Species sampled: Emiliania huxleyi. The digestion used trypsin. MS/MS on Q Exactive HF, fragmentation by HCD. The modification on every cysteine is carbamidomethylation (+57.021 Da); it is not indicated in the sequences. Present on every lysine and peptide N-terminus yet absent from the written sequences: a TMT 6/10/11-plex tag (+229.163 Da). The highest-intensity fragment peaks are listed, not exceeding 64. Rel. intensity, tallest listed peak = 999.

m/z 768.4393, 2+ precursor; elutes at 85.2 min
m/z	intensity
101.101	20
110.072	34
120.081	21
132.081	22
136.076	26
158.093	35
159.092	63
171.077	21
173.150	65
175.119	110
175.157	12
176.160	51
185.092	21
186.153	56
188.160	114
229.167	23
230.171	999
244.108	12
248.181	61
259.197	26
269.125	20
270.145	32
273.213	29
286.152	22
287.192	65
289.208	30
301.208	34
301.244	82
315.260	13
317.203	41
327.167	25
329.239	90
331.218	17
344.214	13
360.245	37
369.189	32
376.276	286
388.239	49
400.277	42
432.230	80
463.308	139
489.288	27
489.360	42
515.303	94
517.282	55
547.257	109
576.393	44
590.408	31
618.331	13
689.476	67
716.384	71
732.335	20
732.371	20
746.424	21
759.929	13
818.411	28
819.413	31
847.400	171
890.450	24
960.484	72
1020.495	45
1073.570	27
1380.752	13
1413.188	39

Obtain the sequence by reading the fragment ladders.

With m/z 768.4393 and charge 2+, the precursor has a neutral mass of 1534.864 Da.

y series, C-terminal residue first, counted from water plus a proton (19.018):
y1 376.276: +357.258 = K(+229.16)
y2 463.308: +87.032 = S
y3 576.393: +113.085 = L/I
y4 689.476: +113.083 = L/I
The gap from the last y ion to the whole peptide (MH+) is 846.40, which corresponds to residues left unassigned

b ladder as read from the N-terminus, with a proton (1.007) as the base:
b1 287.192: +286.185 = G with the terminal +229.16
b2 388.239: +101.047 = T
b3 517.282: +129.043 = E
b4 618.331: +101.049 = T
b5 732.371: +114.040 = N
b6 847.400: +115.029 = D
b7 960.484: +113.084 = L/I
b8 1073.570: +113.086 = L/I
Subtract the last b ion from the whole peptide (MH+, less water): 444.29 = a gap that may be K(+229.16) + S (this step gives no order)

The spectrum matches GTETNDLISK, whose calculated mass is 1534.861 Da. Caveat: nothing in these steps tells L from I.

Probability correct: 99%
Peak assignments: 376.28 -> y1+; 463.31 -> y2+; 576.39 -> y3+; 689.48 -> y4+; 287.19 -> b1+; 388.24 -> b2+; 517.28 -> b3+; 618.33 -> b4+; 732.37 -> b5+; 847.40 -> b6+; 960.48 -> b7+; 1073.57 -> b8+; 259.20 -> a1+; 360.25 -> a2+; 489.29 -> a3+; 759.93 -> prec-NH3++; 230.17 -> cleaved tag